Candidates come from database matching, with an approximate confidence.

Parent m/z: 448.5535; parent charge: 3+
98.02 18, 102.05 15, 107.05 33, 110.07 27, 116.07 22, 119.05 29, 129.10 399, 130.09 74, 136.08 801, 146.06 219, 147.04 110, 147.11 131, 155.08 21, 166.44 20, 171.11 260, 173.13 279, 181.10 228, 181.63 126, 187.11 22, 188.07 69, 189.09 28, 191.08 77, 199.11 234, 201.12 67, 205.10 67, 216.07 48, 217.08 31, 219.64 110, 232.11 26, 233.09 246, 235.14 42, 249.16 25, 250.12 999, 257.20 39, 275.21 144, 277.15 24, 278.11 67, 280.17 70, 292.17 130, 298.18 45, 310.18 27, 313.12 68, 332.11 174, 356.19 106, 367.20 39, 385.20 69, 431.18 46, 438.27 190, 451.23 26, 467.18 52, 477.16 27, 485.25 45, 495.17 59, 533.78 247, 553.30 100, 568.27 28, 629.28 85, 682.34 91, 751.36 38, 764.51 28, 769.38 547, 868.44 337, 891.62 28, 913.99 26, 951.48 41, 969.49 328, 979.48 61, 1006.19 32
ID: NYPTVSEDYKK - 99%
Elemental formula: C60H90N14O21; Mass error: -1.4 ppm; Bonds covered: 9 of 10; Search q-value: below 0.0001; Species: Arabidopsis thaliana; Order taken from the database: N1-Y2
Interpreted peaks: immonium E = 102.05; y1-H2O = 129.10; y1-NH3 = 130.09; immonium Y = 136.08; y1 = 147.11; int. PT-CO = 171.11; int. TV-CO = 173.13; int. PT-H2O = 181.10; int. VS = 187.11; int. SE-CO = 189.09; int. PT = 199.11; int. TV = 201.12; int. SE = 217.08; y3^2+ = 219.64; a2 = 250.12; y2-H2O = 257.20; y2 = 275.21; y4^2+ = 277.15; b2 = 278.11; int. PTV-H2O = 280.17; int. YK = 292.17; int. PTV = 298.18; int. SED = 332.11; y9^3+ = 356.19; y6^2+ = 385.20; int. VSED = 431.18; y3 = 438.27; y8^2+ = 485.25; int. SEDY = 495.17; y9^2+ = 533.78; y4 = 553.30; int. PTVSED = 629.28; y5 = 682.34; y6-H2O = 751.36; y6 = 769.38; y7 = 868.44; y8-H2O = 951.48; y8 = 969.49

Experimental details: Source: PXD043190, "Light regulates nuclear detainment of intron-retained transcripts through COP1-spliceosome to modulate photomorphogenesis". Source organism: Arabidopsis thaliana. Sample details: genotype: DCS1 overexpression (YFP tag); treatment: immunoprecipitation bait DCS1 (YFP tag). The protease here was trypsin. These are HCD spectra acquired on Orbitrap Fusion.